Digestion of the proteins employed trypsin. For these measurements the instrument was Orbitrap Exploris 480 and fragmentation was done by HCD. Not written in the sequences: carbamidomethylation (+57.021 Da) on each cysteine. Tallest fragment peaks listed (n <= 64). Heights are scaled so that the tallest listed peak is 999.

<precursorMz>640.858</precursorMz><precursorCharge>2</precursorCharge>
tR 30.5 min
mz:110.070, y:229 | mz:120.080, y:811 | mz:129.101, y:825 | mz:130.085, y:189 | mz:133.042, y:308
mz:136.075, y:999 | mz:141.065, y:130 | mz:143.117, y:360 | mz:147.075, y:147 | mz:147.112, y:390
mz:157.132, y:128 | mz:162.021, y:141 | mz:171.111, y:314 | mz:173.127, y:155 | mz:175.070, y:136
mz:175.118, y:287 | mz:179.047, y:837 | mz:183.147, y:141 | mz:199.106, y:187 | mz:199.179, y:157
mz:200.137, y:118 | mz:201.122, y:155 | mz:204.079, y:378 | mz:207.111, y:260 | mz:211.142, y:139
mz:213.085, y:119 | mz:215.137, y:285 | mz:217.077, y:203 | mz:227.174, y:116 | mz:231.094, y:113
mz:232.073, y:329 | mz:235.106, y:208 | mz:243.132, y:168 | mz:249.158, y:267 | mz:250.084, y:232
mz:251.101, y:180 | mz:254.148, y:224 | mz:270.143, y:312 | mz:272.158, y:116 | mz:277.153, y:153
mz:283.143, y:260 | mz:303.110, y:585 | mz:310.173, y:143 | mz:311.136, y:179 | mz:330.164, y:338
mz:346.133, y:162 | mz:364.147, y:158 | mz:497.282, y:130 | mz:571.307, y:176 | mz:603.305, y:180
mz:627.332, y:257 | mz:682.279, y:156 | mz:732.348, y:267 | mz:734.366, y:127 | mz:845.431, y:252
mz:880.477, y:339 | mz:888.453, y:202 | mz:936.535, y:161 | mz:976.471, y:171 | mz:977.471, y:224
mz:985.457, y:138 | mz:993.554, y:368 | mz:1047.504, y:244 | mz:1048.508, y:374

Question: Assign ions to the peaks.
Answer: y1 (147.112), y2 (310.173), y7 (880.477), y8 (993.554), y8²⁺ (497.282), b2 (175.070), y1-H2O (129.101), y1-NH3 (130.085), b3-H2O (270.143), a2 (147.075), Imm-Y (136.075)

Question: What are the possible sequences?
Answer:
  SSILDDKVLYK: almost certain

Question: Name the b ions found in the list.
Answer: b2.